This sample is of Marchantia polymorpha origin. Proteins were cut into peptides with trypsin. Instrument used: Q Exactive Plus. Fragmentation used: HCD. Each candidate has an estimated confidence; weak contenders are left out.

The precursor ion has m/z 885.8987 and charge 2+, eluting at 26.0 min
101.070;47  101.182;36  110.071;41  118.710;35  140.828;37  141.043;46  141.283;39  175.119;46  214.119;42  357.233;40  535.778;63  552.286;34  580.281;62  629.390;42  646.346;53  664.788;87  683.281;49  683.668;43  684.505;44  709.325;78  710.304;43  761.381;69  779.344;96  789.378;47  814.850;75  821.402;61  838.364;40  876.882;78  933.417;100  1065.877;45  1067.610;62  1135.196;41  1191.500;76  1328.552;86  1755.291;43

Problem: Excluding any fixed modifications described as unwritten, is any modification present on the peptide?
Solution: None.

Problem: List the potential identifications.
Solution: AAAASAHEEGDDTEQLR (confident)

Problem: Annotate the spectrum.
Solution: y_1+ at 175.119, y_5+ at 646.346, y_6+ at 761.381, y_8+ at 933.417, y_10+ at 1191.500, y_11+ at 1328.552, y_11++ at 664.788, y_14++ at 779.344, y_15++ at 814.850, b_3+ at 214.119, b_7+ at 580.281, b_8+ at 709.325, b_9+ at 838.364, a_7+ at 552.286, prec-H2O++ at 876.882, immonium Q at 101.070, immonium H at 110.071

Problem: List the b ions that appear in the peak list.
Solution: b3, b7, b8 and b9.

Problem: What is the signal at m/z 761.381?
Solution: m/z 761.381 corresponds to y_6+, i.e. the last 6 residues (DTEQLR), charge 1+.